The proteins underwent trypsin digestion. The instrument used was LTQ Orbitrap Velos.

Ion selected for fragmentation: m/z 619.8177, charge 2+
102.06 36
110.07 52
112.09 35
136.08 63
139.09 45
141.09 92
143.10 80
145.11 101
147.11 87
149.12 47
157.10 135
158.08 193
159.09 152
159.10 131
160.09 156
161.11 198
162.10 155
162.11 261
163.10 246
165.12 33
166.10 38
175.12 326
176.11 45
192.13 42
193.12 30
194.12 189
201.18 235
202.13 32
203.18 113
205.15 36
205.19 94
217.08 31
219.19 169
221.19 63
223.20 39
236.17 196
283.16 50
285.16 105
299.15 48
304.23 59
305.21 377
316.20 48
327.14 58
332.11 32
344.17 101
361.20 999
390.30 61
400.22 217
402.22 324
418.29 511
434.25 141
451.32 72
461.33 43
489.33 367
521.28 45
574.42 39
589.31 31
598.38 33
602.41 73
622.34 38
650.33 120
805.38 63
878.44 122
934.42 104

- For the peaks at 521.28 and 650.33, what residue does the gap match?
  Between the peaks lies a gap of 129.05, matching glutamate (E), for which the residue mass is 129.04.

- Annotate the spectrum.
  102.06 immonium E
112.09 immonium R-NH3
159.09 immonium W
175.12 y1
305.21 cleaved tag
344.17 y2-NH3
361.20 y2
434.25 b1
521.28 b2
589.31 y4
622.34 a3
650.33 b3
805.38 y6
878.44 b5

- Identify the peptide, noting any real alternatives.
  [iTRAQ8plex]-ESEIDWR, 0.95

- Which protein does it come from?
  Uncharacterized protein (PHATR_54197, B5Y5F3), residues 304 to 310.